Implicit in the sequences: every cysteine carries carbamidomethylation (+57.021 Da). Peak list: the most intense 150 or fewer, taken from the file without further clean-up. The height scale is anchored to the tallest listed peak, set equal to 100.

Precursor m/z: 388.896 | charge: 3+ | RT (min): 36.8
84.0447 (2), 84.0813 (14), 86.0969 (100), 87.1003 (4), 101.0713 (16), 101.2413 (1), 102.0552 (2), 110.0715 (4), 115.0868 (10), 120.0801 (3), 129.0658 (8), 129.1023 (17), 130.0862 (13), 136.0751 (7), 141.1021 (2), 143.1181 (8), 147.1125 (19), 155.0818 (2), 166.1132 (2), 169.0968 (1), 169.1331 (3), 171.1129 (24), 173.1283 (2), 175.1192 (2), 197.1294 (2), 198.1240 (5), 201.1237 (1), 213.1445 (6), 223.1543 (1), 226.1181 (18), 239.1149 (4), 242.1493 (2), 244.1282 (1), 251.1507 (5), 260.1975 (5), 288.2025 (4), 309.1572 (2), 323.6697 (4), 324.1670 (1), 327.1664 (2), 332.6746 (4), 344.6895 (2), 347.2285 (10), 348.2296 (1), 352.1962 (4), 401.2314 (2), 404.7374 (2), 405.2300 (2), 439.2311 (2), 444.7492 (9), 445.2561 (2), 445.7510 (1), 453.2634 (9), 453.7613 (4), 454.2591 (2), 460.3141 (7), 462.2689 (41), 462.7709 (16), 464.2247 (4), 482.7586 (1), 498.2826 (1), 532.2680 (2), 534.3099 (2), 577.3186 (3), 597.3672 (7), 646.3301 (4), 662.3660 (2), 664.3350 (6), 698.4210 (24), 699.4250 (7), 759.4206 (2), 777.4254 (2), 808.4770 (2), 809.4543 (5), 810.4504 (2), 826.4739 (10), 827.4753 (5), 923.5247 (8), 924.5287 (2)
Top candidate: LGAPQTHLSLK (confidence 99%)
Explained intensity: 83%
Bond coverage: 9 of 10
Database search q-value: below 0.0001
Source protein: EF-hand domain-containing protein (DPMN_123039, A0A9D4GTP7)
Residues: 76-86
Species: Dreissena polymorpha
Neutral mass: 1163.666 Da
Marked peaks: 84.0447 -> imm(Q-NH3), 84.0813 -> imm(K-NH3), 86.0969 -> imm(L/I), 87.1003 -> imm(L/I)+i, 101.0713 -> imm(Q), 110.0715 -> imm(H), 129.0658 -> GA internal, 129.1023 -> y1-H2O, 130.0862 -> y1-NH3, 141.1021 -> AP-CO internal, 143.1181 -> a2, 147.1125 -> y1, 169.0968 -> AP internal, 171.1129 -> b2, 173.1283 -> LS-CO internal, 198.1240 -> PQ-CO internal, 201.1237 -> LS internal, 223.1543 -> HL-CO internal, 226.1181 -> PQ internal, 239.1149 -> TH internal, 242.1493 -> b3, 251.1507 -> HL internal, 260.1975 -> y2, 309.1572 -> PQT-H2O internal, 327.1664 -> PQT internal, 347.2285 -> y3, 348.2296 -> y3+i, 352.1962 -> THL internal, 404.7374 -> y7-H2O^2, 405.2300 -> y7-NH3^2, 439.2311 -> THLS internal, 453.2634 -> y8-H2O^2, 453.7613 -> y8-H2O^2+i, 454.2591 -> y8-H2O^2+2i, 460.3141 -> y4, 462.2689 -> y8^2, 462.7709 -> y8^2+i, 464.2247 -> PQTH internal, 597.3672 -> y5, 698.4210 -> y6, 699.4250 -> y6+i, 808.4770 -> y7-H2O, 809.4543 -> y7-NH3, 810.4504 -> y7-NH3+i, 826.4739 -> y7, 827.4753 -> y7+i, 923.5247 -> y8, 924.5287 -> y8+i

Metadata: This one is from Dreissena polymorpha. Proteins were subjected to digestion with trypsin. Run on Q Exactive.